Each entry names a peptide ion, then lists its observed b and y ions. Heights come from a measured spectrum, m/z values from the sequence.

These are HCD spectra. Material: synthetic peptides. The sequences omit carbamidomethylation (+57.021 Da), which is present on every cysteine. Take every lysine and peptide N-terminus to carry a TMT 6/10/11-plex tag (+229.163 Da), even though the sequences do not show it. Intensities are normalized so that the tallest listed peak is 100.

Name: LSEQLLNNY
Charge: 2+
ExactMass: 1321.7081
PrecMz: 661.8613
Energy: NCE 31
msms:
  800.472: 100  # b5
  687.387: 89  # b4
  913.556: 37  # b6
  559.329: 18  # b3
  1027.599: 16  # b7
  296.124: 8  # y2
  343.254: 6  # b1
  182.081: 5  # y1
  430.286: 4  # b2
  410.167: 3  # y3
  1141.641: 2  # b8

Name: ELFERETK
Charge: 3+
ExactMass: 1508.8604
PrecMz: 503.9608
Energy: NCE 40
msms:
  472.297: 100  # b2
  359.213: 80  # b1
  477.323: 69  # y2
  619.365: 69  # b3
  376.276: 62  # y1
  606.366: 53  # y3
  748.408: 39  # b4
  576.335: 37  # y7++
  381.737: 31  # y4++
  452.758: 18  # b5++
  567.803: 9  # b7++
  519.793: 8  # y6++
  446.258: 7  # y5++
  517.279: 7  # b6++
  239.165: 3  # y2++
  762.467: 2  # y4

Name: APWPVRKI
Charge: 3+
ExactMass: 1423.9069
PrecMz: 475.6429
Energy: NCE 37
msms:
  562.861: 100  # y7++
  584.339: 100  # b3
  301.207: 98  # b1
  489.360: 37  # y2
  398.260: 20  # b2
  421.295: 15  # y5++
  468.784: 12  # b6++
  841.582: 10  # y5
  514.334: 7  # y6++
  132.102: 5  # y1
  780.461: 5  # b5
  323.234: 2  # y3++
  645.461: 2  # y3
  1027.661: 2  # y6

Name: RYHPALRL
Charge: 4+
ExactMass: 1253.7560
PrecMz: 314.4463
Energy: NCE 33
msms:
  472.324: 100  # y4
  343.700: 61  # b3++
  288.203: 44  # y2
  193.639: 41  # b1++
  401.287: 41  # y3
  549.335: 22  # b2
  285.192: 18  # y5++
  386.271: 14  # b1
  275.171: 12  # b2++
  569.377: 12  # y5
  229.469: 5  # b3+++
  392.227: 3  # b4++
  427.745: 3  # b5++

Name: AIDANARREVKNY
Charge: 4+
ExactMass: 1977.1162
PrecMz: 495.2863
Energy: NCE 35
msms:
  483.942: 100  # y10+++
  529.318: 61  # b3
  414.291: 7  # b2
  600.355: 6  # b4
  182.081: 4  # y1
  653.382: 3  # y3
  296.124: 2  # y2
  409.565: 2  # b9+++
  422.249: 2  # y8+++
  519.301: 2  # y6++
  366.551: 1  # b8+++
  471.272: 1  # b7++
  663.378: 1  # b10++
  714.398: 1  # b5
  752.450: 1  # y4

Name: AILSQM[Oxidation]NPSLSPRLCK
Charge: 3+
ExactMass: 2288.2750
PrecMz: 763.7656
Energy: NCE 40
msms:
  301.207: 100  # b1
  414.291: 82  # b2
  527.375: 58  # b3
  1286.745: 33  # y9
  614.407: 31  # b4
  376.276: 27  # y1
  643.876: 27  # y9++
  649.390: 24  # y3
  536.306: 20  # y2
  451.776: 18  # y5++
  700.898: 16  # y10++
  989.576: 14  # y6
  902.544: 12  # y5
  1400.788: 10  # y10
  551.834: 8  # y7++
  1189.693: 8  # y8
  495.292: 6  # y6++
  1484.798: 6  # b12
  1102.660: 5  # y7
  889.501: 4  # b6
  1003.544: 3  # b7
  595.350: 2  # y8++
  403.249: 1  # y4++

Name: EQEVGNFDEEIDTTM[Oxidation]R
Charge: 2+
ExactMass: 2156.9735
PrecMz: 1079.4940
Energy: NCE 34
msms:
  616.314: 100  # b3
  359.213: 71  # b1
  715.382: 63  # b4
  1148.542: 50  # b8
  524.250: 44  # y4
  487.271: 40  # b2
  175.119: 33  # y1
  886.447: 28  # b6
  772.404: 21  # b5
  1033.515: 18  # b7
  1406.627: 15  # b10
  1010.446: 13  # y8
  1634.738: 13  # b12
  1277.585: 11  # b9
  639.277: 9  # y5
  1519.711: 7  # b11
  752.361: 6  # y6
  881.403: 4  # y7
  1125.473: 4  # y9
  1443.606: 4  # y12
  1735.786: 4  # b13
  322.154: 2  # y2

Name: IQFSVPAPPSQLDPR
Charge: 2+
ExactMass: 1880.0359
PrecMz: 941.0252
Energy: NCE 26
msms:
  272.172: 100  # y2
  804.482: 20  # b5
  1609.879: 20  # b13
  1077.569: 13  # y10
  972.572: 9  # b7
  343.254: 5  # b1
  705.413: 5  # b4
  909.479: 5  # y8
  471.313: 4  # b2
  175.119: 3  # y1
  618.381: 3  # b3
  1263.669: 2  # y12
  1538.796: 2  # y14
  1176.637: 1  # y11
  1410.738: 1  # y13